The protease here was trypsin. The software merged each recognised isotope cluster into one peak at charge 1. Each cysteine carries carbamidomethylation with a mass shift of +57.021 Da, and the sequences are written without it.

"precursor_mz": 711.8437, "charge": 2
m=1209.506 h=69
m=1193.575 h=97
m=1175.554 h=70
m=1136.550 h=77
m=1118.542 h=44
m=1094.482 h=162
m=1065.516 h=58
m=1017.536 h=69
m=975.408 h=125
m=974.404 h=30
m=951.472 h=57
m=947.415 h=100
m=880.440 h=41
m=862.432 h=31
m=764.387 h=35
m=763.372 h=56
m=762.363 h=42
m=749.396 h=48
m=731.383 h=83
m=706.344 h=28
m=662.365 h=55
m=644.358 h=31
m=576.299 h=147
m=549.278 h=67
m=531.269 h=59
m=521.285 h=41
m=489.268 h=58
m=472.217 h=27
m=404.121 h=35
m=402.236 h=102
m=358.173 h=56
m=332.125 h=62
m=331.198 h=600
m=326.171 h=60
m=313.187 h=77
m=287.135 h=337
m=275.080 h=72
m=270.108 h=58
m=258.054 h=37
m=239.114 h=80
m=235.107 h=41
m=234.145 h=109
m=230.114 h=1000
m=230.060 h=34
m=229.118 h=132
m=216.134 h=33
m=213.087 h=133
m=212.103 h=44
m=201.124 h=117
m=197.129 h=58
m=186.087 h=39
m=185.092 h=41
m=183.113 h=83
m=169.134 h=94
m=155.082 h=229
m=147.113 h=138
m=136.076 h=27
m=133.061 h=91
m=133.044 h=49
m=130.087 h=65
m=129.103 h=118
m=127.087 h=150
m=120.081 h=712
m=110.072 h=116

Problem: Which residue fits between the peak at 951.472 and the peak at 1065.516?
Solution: The match is asparagine (N): gap 114.044, residue mass 114.043.

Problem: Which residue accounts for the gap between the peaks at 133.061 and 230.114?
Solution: Spacing 97.053 -> proline (P), residue mass 97.053.

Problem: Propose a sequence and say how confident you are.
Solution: HTGPGVLSMANAGPN
Certainty: 99%

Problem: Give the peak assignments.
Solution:
mz,ion
110.072,imm H
133.061,y1
212.103,y2-H2O
213.087,y2-NH3
230.114,y2
239.114,b2
270.108,y3-NH3
287.135,y3
358.173,y4
472.217,y5
521.285,a6
531.269,b6-H2O
549.278,b6
644.358,b7-H2O
662.365,b7
731.383,b8-H2O
749.396,b8
862.432,b9-H2O
880.440,b9
951.472,b10
1065.516,b11
1118.542,b12-H2O
1136.550,b12
1175.554,b13-H2O
1193.575,b13

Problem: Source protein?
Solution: Peptidyl-prolyl cis-trans isomerase (LOC118268330, A0A2H1V328, Spodoptera frugiperda), residues 92 to 106 (not unique: other genes encoding it, 1).

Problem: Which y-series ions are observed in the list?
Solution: y1, y2, y3, y4 and y5.

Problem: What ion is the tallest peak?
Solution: That peak, m/z 230.114, is y2: the last 2 residues (PN), charge 1+.

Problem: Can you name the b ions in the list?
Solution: b2, b6, b7, b8, b9, b10, b11, b12 and b13.